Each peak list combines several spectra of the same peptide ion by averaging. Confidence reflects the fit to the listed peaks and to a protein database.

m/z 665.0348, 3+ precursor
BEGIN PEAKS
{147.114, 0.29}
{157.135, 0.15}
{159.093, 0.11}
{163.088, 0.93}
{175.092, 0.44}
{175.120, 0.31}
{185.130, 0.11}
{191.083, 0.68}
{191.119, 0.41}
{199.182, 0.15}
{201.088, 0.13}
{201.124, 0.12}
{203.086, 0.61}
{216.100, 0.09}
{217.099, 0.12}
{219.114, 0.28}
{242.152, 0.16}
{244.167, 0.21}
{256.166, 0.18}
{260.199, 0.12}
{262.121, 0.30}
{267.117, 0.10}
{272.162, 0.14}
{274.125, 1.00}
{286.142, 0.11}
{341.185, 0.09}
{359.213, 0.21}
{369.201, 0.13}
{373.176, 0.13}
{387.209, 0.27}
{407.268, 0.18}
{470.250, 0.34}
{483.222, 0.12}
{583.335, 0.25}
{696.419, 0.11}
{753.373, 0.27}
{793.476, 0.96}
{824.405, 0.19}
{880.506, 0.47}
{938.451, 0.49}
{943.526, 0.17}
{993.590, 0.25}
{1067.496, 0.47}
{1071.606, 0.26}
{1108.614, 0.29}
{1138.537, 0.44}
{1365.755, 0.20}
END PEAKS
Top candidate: MAALIQSGLDLSPIITH[Carbamidomethyl]R (99%)
Modified residues: carbamidomethylation on H17
Chemical formula: C87H149N25O26S
Theoretical neutral mass: 1992.0826 Da
Protein match: L-threonine 3-dehydrogenase (tdh, P07913)
Annotated peaks: AL-CO internal (157.14), a2+ (175.09), y1+ (175.12), AL internal (185.13), LS internal (201.12), b2+ (203.09), QS internal (216.10), IQ internal (242.15), AAL internal (256.17), b3+ (274.13), GLD internal (286.14), a4+ (359.21), y2+ (369.20), SGLD internal (373.18), b4+ (387.21), y3+ (470.25), y4+ (583.34), y5+ (696.42), y6+ (793.48), y7+ (880.51), y8+ (993.59), y9+ (1108.61), y12+ (1365.76)

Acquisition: Derived from Escherichia coli. Tandem mass spectra were obtained by HCD.